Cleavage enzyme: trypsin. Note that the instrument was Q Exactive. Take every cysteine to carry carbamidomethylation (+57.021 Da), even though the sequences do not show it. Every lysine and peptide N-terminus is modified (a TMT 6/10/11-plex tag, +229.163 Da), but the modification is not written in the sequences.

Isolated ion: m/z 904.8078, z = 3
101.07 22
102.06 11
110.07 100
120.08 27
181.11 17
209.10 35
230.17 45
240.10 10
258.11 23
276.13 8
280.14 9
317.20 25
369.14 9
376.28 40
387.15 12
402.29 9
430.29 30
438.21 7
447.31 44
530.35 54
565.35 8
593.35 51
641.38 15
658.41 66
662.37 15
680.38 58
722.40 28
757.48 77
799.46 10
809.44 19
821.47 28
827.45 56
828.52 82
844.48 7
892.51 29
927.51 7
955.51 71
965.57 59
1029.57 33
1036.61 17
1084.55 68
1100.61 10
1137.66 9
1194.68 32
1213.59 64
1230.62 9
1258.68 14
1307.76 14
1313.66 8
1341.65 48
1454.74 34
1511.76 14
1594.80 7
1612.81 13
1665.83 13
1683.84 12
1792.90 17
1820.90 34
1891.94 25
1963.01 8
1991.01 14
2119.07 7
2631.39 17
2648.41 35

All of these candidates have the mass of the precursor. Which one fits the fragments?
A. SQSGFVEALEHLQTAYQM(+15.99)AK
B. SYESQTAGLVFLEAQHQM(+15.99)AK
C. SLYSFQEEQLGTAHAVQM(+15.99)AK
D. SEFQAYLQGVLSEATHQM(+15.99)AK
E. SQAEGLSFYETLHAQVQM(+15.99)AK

Answer: C
A count of matched b and y ions gives 6 for A, 6 for B, 25 for C, 6 for D and 9 for E.

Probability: 99%
Ion assignments: [(101.07, "Imm-Q"), (102.06, "Imm-E"), (110.07, "Imm-H"), (120.08, "Imm-F"), (181.11, "int. AH-CO"), (209.10, "int. AH"), (230.17, "tag ion"), (240.10, "int. QE-H2O"), (258.11, "int. QE"), (276.13, "int. FQ"), (280.14, "int. AHA"), (317.20, "b1"), (369.14, "int. QEE-H2O"), (376.28, "y1"), (387.15, "int. QEE"), (402.29, "a2"), (430.29, "b2"), (447.31, "y2"), (530.35, "y3-CH4SO"), (565.35, "a3"), (593.35, "b3"), (658.41, "y4-CH4SO"), (662.37, "b4-H2O"), (680.38, "b4"), (722.40, "y4"), (757.48, "y5-CH4SO"), (799.46, "a5"), (809.44, "b5-H2O"), (821.47, "y5"), (827.45, "b5"), (828.52, "y6-CH4SO"), (892.51, "y6"), (927.51, "a6"), (955.51, "b6"), (965.57, "y7-CH4SO"), (1029.57, "y7"), (1036.61, "y8-CH4SO"), (1084.55, "b7"), (1100.61, "y8"), (1137.66, "y9-CH4SO"), (1194.68, "y10-CH4SO"), (1213.59, "b8"), (1258.68, "y10"), (1307.76, "y11-CH4SO"), (1313.66, "a9"), (1341.65, "b9"), (1454.74, "b10"), (1511.76, "b11"), (1594.80, "b12-H2O"), (1612.81, "b12"), (1665.83, "b13-H2O"), (1683.84, "b13"), (1792.90, "a14"), (1820.90, "b14"), (1891.94, "b15"), (1963.01, "a16"), (1991.01, "b16"), (2119.07, "b17")]